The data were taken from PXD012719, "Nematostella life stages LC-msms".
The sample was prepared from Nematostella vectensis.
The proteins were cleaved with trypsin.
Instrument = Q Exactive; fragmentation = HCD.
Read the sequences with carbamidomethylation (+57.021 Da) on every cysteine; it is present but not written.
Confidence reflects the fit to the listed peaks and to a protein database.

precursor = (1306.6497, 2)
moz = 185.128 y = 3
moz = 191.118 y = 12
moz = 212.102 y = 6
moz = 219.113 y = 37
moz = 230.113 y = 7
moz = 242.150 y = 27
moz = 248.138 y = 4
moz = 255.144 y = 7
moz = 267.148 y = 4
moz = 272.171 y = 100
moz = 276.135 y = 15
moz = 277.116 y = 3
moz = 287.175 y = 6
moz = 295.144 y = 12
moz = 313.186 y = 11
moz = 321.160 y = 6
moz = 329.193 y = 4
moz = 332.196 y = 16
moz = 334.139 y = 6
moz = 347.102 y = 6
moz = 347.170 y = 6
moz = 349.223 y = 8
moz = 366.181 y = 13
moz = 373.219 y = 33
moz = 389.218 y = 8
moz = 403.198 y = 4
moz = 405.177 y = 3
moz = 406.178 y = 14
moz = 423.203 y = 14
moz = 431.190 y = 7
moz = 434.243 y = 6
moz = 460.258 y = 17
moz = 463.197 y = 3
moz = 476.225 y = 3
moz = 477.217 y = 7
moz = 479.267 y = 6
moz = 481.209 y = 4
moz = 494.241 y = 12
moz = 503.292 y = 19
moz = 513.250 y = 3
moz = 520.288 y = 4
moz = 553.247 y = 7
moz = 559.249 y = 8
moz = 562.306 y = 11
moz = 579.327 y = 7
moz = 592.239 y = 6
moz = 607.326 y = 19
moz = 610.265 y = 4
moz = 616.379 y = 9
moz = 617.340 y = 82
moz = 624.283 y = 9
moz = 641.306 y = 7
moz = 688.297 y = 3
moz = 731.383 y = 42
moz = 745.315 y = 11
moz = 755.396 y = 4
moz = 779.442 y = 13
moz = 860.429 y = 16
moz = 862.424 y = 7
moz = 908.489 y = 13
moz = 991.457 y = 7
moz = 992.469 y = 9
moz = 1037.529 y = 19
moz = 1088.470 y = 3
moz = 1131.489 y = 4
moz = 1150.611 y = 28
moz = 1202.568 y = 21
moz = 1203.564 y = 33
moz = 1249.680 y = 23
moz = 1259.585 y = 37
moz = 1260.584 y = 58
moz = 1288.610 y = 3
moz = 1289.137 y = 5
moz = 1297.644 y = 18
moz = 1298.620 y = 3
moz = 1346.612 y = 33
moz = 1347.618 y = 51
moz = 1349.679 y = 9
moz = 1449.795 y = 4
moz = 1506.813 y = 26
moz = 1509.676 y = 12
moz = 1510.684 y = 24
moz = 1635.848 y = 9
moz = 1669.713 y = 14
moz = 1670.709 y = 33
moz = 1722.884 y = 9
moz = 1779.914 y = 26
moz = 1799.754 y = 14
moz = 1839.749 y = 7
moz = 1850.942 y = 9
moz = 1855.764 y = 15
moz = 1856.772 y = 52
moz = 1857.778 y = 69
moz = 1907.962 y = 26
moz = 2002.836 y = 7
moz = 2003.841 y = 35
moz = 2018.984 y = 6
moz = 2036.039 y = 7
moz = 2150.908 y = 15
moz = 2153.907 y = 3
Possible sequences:
#1 QTAFEQGAGSEGTVVLEEYLSQLR, 99%
Chemical formula: C113H178N30O41
Calculated mass: 2611.2766 Da
Share of listed intensity explained: 26%
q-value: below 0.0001
Source protein: Septin-type G domain-containing protein (NEMVEDRAFT_v1g240575, A7RTI7)
Location: 159-182
Order not shown by the fragments: Q1-T2, A3-E5, T13-V14, S21-R24
Fragment assignments:
| m/z | ion |
|---|---|
| 212.102 | b2-H2O+ |
| 230.113 | b2+ |
| 405.177 | internal-FEQ |
| 431.190 | b4-NH3+ |
| 503.292 | y4+ |
| 559.249 | b5-H2O+ |
| 616.379 | y5+ |
| 688.297 | b6-NH3+ |
| 745.315 | b7-NH3+ |
| 779.442 | y6+ |
| 908.489 | y7+ |
| 1037.529 | y8+ |
| 1088.470 | b11-H2O+ |
| 1150.611 | y9+ |
| 1249.680 | y10+ |
| 1297.644 | precursor-H2O++ |
| 1346.612 | b14-NH3+ |
| 1347.618 | b14-NH3+ iso1 |
| 1449.795 | y12+ |
| 1506.813 | y13+ |
| 1635.848 | y14+ |
| 1722.884 | y15+ |
| 1779.914 | y16+ |
| 1850.942 | y17+ |
| 1907.962 | y18+ |
| 2018.984 | y19-NH3+ |
| 2036.039 | y19+ |